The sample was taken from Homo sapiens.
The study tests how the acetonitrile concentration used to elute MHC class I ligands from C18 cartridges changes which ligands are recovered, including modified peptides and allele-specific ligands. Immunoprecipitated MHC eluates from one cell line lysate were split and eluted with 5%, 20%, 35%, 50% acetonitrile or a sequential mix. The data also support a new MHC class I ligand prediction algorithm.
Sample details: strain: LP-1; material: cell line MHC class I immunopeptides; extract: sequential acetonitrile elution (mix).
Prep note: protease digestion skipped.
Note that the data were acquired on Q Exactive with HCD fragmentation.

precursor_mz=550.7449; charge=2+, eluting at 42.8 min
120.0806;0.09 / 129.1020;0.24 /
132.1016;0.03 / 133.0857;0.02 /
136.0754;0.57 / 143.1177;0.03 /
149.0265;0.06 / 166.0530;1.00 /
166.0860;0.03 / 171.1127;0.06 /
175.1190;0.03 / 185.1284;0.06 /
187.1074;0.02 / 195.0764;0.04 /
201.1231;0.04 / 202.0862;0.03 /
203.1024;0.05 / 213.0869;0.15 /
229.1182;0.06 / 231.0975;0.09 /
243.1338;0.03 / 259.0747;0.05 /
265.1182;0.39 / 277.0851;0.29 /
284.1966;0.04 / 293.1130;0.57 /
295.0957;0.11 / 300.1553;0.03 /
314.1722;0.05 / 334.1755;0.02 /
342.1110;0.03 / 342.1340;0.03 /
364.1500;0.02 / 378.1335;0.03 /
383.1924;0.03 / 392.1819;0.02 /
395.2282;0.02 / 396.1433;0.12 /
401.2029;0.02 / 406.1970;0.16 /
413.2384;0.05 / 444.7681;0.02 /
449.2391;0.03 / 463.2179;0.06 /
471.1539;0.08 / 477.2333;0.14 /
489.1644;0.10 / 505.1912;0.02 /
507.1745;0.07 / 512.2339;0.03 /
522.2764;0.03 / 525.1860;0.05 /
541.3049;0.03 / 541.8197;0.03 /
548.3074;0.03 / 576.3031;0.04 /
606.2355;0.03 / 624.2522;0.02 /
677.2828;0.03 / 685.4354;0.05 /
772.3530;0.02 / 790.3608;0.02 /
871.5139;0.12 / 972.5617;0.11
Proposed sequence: YEIAVETEM(+15.99)
Posterior probability: 99%
Other contenders: n/a
Modified residues: oxidation on M9; Elemental formula: C47H73N9O19S; Monoisotopic mass: 1099.4743 Da; Mass error: +0.8 ppm; Cleavages seen: 7 of 8
Interpreted peaks:
166.05: y1
295.10: y2
396.14: y3
525.19: y4
624.25: y5
293.11: b2
406.20: b3
477.23: b4
576.30: b5
231.10: y2-CH4SO
277.09: y2-H2O
378.13: y3-H2O
507.17: y4-H2O
677.28: y6-H2O
790.36: y7-H2O
265.12: a2
449.24: a4
548.31: a5
143.12: AV-CO internal
171.11: AV internal
185.13: IA internal
201.12: VE-CO internal
229.12: VE internal
243.13: EI internal
284.20: IAV internal
300.16: AVE internal
314.17: EIA internal
401.20: AVET internal
413.24: EIAV internal
136.08: imm. Y